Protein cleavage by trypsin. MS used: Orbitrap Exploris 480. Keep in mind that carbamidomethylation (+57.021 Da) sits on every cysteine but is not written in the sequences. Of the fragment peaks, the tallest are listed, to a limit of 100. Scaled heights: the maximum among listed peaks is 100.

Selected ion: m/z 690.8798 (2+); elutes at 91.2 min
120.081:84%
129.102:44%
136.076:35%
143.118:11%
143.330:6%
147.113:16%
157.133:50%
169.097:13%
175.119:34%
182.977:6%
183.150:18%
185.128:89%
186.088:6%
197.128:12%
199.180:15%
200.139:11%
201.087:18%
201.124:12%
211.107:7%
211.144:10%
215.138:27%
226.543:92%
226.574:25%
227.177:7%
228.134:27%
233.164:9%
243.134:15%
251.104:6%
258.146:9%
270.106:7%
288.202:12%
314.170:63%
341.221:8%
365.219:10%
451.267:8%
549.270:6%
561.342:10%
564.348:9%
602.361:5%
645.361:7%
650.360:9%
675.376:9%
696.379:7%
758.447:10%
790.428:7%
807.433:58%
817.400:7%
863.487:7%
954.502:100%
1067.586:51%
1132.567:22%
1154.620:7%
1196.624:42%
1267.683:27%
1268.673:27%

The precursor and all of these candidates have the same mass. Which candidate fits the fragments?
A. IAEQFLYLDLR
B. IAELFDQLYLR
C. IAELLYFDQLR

B, IAELFDQLYLR. How many b and y ions match? 7 for A, 11 for B and 8 for C.

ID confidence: very strong, 99%
Peak labels: 175.119 (y1), 288.202 (y2), 451.267 (y3), 564.348 (y4), 807.433 (y6), 954.502 (y7), 1067.586 (y8), 1196.624 (y9), 185.128 (b2), 314.170 (b3), 817.400 (b7), 675.376 (y5-NH3), 157.133 (a2), 201.087 (int AE), 215.138 (int EL-CO), 243.134 (int EL), 120.081 (imm F), 136.076 (imm Y)